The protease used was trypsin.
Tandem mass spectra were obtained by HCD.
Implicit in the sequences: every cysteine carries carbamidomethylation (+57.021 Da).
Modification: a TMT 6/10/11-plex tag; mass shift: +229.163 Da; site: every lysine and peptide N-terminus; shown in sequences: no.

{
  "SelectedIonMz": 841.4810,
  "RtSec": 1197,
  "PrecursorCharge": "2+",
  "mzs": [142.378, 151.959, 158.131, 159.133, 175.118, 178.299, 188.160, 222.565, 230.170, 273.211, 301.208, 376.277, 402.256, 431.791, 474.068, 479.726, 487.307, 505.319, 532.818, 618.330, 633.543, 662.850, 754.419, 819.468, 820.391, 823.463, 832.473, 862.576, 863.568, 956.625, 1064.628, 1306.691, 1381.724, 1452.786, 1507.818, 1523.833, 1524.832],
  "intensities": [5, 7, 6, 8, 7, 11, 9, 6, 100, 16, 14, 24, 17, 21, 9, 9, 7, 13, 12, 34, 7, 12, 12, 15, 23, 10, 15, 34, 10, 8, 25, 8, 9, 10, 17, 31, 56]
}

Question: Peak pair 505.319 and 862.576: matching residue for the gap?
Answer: The difference is 357.257, which corresponds to lysine (K) with a TMT 6/10/11-plex tag, residue mass 357.258.

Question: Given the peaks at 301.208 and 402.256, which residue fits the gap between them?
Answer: The gap equals 101.048 and corresponds to threonine (T), which has a residue mass of 101.048.

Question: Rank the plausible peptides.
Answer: ATTDSDKEK (prob. 99%)

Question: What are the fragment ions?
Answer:
ion	m/z
tag ion	230.17
a1	273.21
b1	301.21
y1	376.28
b2	402.26
y2-18	487.31
y2	505.32
y5(2+)	532.82
b4	618.33
b6	820.39
parent-18(2+)	832.47
y3	862.58
y5	1064.63
b8	1306.69

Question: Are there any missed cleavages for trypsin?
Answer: It contains 1, located after K7.

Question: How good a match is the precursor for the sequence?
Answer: m/z (calc) = 841.4824; error = -1.7 ppm.

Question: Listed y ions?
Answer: y1, y2, y3 and y5.

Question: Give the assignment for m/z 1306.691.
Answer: Assignment for m/z 1306.691: b8, i.e. the first 8 residues (ATTDSDKE), charge 1+.